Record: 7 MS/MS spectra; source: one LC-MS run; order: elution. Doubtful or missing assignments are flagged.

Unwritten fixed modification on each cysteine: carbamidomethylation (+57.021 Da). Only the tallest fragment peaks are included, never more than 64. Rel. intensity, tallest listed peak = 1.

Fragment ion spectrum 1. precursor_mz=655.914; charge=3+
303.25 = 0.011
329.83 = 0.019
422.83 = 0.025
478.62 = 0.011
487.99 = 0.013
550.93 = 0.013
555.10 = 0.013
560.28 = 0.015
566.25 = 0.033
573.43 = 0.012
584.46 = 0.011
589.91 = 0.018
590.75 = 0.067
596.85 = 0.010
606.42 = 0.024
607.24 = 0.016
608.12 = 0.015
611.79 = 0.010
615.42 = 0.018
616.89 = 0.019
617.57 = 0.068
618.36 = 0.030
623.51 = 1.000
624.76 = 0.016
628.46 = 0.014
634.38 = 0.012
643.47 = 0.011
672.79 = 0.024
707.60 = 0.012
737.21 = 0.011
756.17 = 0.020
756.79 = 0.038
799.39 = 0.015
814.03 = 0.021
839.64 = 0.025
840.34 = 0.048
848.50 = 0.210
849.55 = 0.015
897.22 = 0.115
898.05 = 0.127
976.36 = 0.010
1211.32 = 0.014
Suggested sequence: TAS(ph)DS(ph)DEQQWPEEKR
Confidence in the match: 0.98
Elemental formula: C74H114N22O37P2; Calculated mass: 1964.7190 Da; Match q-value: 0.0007; Source protein: Sister chromatid cohesion protein PDS5 homolog B (Pds5b, Q4VA53); Location: 1253-1267
Matched peaks: 422.83: y6++ | 672.79: y10++ | 756.79: y11++ | 814.03: y12++ | 897.22: y13++ | 848.50: y13-H3PO4++ | 566.25: y13-H3PO4+++ | 623.51: p-H3PO4+++

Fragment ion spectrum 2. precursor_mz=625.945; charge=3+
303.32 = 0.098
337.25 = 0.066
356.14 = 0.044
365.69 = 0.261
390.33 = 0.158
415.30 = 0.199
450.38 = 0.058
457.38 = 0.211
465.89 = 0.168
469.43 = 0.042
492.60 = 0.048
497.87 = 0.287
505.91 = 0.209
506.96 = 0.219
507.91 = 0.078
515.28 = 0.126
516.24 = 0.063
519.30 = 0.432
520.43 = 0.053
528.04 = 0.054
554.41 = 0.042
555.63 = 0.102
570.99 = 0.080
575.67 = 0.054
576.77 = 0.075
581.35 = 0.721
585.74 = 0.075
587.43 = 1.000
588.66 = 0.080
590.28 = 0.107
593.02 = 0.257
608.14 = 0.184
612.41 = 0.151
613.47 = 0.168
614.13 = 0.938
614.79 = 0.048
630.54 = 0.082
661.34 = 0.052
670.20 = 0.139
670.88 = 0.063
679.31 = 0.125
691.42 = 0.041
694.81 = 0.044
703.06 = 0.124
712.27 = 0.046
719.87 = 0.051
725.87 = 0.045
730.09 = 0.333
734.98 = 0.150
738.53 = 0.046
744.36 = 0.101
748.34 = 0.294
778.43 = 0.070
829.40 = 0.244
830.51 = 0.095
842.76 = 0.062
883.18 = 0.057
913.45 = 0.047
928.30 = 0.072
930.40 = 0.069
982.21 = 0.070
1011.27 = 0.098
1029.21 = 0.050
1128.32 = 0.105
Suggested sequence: KASS(ph)PS(ph)PLTVGTAESQR
Confidence in the match: 0.70
Other candidates: KAS(ph)SPS(ph)PLTVGTAESQR (0.20)
These differ only in where the modification sits.
Source protein: mRNA-decapping enzyme 1A (Dcp1a, Q91YD3); Location: 540-556
Matched peaks under the best match: 303.32: y2 | 390.33: y3 | 519.30: y4 | 590.28: y5 | 691.42: y6 | 748.34: y7 | 928.30: b8 | 515.28: b9++ | 1128.32: b10 | 679.31: b13++ | 703.06: y13-H2O++ | 356.14: b4-H3PO4 | 630.54: b13-H3PO4++ | 694.81: b14-H3PO4++ | 734.98: b14-H2O++ | 738.53: b15-H3PO4++ | 520.43: y4 iso1

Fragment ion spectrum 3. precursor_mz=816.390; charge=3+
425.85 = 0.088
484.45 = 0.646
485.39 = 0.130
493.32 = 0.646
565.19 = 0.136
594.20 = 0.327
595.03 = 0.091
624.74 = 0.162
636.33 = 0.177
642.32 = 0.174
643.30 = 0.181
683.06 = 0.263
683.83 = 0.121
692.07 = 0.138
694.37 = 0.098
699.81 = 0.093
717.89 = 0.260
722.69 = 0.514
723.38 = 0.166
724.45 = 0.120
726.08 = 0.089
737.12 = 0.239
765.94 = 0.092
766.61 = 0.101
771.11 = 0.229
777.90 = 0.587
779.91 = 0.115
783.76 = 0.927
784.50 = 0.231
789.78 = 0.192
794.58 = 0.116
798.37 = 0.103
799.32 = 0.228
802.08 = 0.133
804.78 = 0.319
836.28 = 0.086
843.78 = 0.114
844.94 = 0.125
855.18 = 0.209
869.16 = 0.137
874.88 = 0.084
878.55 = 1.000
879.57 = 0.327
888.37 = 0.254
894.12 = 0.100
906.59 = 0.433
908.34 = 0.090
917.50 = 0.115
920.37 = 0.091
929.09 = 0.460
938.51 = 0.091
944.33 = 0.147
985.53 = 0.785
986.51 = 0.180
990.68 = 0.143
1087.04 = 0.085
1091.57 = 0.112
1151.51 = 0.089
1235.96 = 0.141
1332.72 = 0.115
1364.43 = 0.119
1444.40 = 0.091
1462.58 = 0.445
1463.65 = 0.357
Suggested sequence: YLS(ph)FTPPEKDGFPSGTPALNTK
Confidence in the match: 0.75
Other candidates: YLSFT(ph)PPEKDGFPSGTPALNTK (0.10)
These differ only in where the modification sits.
Source protein: Serine/threonine-protein kinase PAK 2 (Pak2, Q8CIN4); Location: 139-160
Matched peaks under the best match: 643.30: y6 | 888.37: y9 | 985.53: y10 | 878.55: y17++ | 929.09: y18++ | 1462.58: b12 | 1151.51: b21++ | 594.20: b5-H3PO4 | 683.06: b12-H3PO4++ | 1091.57: b20-H2O++ | 493.32: y10++ or b4-H3PO4 | 783.76: p-H3PO4+++ | 595.03: b5-H3PO4 iso1 | 986.51: y10 iso1 | 1463.65: b12 iso1

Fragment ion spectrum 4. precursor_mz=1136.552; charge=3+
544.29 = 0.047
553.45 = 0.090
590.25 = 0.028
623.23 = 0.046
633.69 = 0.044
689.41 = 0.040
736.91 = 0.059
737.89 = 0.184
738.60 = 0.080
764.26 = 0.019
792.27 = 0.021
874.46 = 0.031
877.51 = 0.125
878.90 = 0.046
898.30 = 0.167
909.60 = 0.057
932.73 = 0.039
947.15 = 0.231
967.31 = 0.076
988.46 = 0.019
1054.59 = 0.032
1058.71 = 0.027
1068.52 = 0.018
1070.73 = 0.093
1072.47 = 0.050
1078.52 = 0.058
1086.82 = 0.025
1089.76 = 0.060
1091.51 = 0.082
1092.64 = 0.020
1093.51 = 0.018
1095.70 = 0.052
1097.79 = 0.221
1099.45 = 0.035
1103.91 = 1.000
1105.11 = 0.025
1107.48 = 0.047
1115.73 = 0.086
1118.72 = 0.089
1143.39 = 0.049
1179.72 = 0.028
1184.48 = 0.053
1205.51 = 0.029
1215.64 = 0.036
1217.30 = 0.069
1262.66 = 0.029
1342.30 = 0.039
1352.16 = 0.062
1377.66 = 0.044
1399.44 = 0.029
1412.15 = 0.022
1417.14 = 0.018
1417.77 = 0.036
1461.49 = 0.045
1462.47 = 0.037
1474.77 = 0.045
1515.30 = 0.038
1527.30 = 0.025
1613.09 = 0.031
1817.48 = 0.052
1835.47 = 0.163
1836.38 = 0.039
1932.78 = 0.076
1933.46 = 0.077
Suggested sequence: YSVHS(ph)IDTAATSTTPPGS(ph)PPPPPPLPEPPVLK
Confidence in the match: 0.40
Other candidates: YS(ph)VHSIDTAATSTTPPGS(ph)PPPPPPLPEPPVLK (0.20); YSVHSIDTAATSTT(ph)PPGS(ph)PPPPPPLPEPPVLK (0.10); YSVHSIDT(ph)AATSTTPPGS(ph)PPPPPPLPEPPVLK (0.10)
These differ only in where the modification sits.
Matched peaks under the best match: 553.45: y5 | 1086.82: y10 | 689.41: y13++ | 1474.77: y14 | 737.89: y14++ | 947.15: y18++ | 1091.51: y21++ | 1461.49: y28++ | 1054.59: b9 | 874.46: y8-H2O | 1262.66: y12-H2O | 1412.15: y28-H3PO4++ | 1107.48: b10-H2O | 1215.64: b12-H3PO4 | 1417.77: b14-H3PO4 | 1932.78: b19-H3PO4 | 898.30: y18-H3PO4++ or y17++ | 1103.91: p-H3PO4+++

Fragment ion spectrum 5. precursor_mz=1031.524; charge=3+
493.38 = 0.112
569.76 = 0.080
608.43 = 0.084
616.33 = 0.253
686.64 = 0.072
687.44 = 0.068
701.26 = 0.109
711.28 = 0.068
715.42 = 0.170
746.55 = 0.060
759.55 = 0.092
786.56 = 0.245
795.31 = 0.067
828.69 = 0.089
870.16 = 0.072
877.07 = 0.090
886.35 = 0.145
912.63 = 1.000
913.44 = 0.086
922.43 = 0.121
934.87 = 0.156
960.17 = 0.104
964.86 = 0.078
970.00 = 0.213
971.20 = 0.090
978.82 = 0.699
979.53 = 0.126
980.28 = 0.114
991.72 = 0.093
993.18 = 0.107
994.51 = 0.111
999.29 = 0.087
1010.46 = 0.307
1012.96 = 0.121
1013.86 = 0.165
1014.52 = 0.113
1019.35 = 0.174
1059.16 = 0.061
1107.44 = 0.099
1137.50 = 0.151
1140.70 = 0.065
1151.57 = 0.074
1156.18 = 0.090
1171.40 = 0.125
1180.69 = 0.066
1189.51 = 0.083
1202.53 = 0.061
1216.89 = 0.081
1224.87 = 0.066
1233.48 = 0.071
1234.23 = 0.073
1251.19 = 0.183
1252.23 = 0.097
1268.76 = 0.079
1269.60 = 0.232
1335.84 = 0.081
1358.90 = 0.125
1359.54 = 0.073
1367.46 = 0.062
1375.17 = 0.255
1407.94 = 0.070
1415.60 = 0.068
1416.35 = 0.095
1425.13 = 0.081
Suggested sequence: S(ph)VSEINSDDELPGKGYALVPIIVSPSTPK
Confidence in the match: 0.50
Other candidates: SVS(ph)EINSDDELPGKGYALVPIIVSPSTPK (0.20); SVSEINS(ph)DDELPGKGYALVPIIVSPSTPK (0.15)
These differ only in where the modification sits.
Source protein: TATA element modulatory factor (Tmf1, B9EKI3); Location: 334-362
Matched peaks under the best match: 616.33: y6 | 715.42: y7 | 828.69: y8 | 1137.50: y11 | 912.63: y18++ | 795.31: y23+++ | 1269.60: b11 | 886.35: b16++ | 978.82: b18++ | 1189.51: b22++ | 1375.17: b26++ | 1010.46: b9-NH3 | 1268.76: b12-H3PO4 | 1140.70: b22-H3PO4++ | 1180.69: b22-H2O++ | 1416.35: b27-H2O++ | 1425.13: b28-H3PO4++ or b27++

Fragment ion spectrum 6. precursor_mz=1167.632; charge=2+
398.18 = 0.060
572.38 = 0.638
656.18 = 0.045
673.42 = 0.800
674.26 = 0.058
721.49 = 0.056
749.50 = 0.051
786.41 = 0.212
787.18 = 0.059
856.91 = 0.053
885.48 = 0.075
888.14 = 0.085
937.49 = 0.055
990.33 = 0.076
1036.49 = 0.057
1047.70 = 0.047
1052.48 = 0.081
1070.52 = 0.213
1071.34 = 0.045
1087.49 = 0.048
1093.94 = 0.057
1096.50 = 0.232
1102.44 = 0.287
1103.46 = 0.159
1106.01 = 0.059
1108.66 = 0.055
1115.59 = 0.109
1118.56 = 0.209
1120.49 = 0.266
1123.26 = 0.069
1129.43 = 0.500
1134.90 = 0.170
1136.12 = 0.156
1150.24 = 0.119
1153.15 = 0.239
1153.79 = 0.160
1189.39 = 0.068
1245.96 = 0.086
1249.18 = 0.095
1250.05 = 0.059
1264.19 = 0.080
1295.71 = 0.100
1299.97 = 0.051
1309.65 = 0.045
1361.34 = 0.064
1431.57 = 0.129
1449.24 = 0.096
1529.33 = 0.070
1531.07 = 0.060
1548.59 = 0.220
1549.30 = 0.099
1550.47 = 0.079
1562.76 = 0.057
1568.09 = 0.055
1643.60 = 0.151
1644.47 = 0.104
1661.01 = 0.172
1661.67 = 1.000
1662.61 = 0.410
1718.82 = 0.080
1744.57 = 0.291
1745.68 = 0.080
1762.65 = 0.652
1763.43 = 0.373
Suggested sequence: VTYTEAEVEELGQVLTPTQVK
Confidence in the match: 0.90
Elemental formula: C103H168N24O37; Calculated mass: 2333.2002 Da; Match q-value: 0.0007; Source protein: Phosphatidylethanolamine-binding protein 2 (Pbp2, Q8VIN1); Location: 27-47
Matched peaks: 572.38: y5 | 673.42: y6 | 786.41: y7 | 885.48: y8 | 1070.52: y10 | 721.49: y13++ | 1118.56: y20++ | 1548.59: b14 | 1661.67: b15 | 1762.65: b16 | 656.18: y6-NH3 | 1052.48: y10-H2O | 1295.71: y12-NH3 | 1431.57: b13-H2O | 1643.60: b15-H2O | 674.26: y6 iso1 | 1071.34: y10 iso1 | 1644.47: b15-H2O iso1 | 1662.61: b15 iso1

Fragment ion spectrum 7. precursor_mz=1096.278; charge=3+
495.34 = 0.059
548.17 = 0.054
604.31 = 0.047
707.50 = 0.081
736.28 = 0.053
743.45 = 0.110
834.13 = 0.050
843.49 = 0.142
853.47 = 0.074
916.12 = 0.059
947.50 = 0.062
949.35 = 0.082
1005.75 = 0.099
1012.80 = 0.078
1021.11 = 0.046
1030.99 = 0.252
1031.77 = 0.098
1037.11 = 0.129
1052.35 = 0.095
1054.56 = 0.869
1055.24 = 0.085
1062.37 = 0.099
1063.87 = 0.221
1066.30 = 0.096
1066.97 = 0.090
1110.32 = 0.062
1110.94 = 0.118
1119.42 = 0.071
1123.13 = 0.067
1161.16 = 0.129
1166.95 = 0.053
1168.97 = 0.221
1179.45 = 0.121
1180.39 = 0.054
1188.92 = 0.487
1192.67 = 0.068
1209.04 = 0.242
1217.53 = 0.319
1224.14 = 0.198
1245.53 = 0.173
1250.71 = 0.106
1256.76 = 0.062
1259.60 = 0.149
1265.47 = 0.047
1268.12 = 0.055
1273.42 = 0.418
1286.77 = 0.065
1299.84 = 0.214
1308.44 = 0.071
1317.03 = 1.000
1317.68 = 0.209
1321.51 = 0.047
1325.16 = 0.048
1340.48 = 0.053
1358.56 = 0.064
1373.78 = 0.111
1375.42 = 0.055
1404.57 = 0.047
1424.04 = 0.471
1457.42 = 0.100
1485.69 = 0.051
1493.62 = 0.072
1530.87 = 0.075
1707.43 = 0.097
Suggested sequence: LLGGVTIAQGGVLPNIQAVLLPKKS(ph)S(ph)ATVGPK
Confidence in the match: 0.50
Other candidates: LLGGVTIAQGGVLPNIQAVLLPKKS(ph)SAT(ph)VGPK (0.20); LLGGVTIAQGGVLPNIQAVLLPKKSS(ph)AT(ph)VGPK (0.20)
These differ only in where the modification sits.
Source protein: Histone H2AX (H2ax, P27661); Location: 97-128
Matched peaks under the best match: 1259.60: y11 | 1485.69: y13 | 1054.56: y19++ | 1110.94: y20++ | 1188.92: y22++ | 1217.53: y23++ | 1317.03: y25++ | 1424.04: y27++ | 1530.87: y30++ | 1021.11: y30+++ | 853.47: b9 | 1358.56: b26++ | 1062.37: y20-H3PO4++ | 1168.97: y23-H3PO4++ | 1268.12: y25-H3PO4++ | 1375.42: y27-H3PO4++ | 707.50: b8-H2O | 743.45: y13++ or b16-H2O++ | 1005.75: y19-H3PO4++ or b21-H2O++ | 1373.78: y26++ or b15-NH3 | 1063.87: p-H3PO4+++

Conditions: Species sampled: Mus musculus. Experimental condition: run type: fraction series; material: testis; extract: phosphopeptides, SCX-IMAC enrichment; fraction: 6. Digested with trypsin. Spectra were recorded on LTQ Orbitrap using CID fragmentation. Fragment m/z values are accurate only to about 0.5.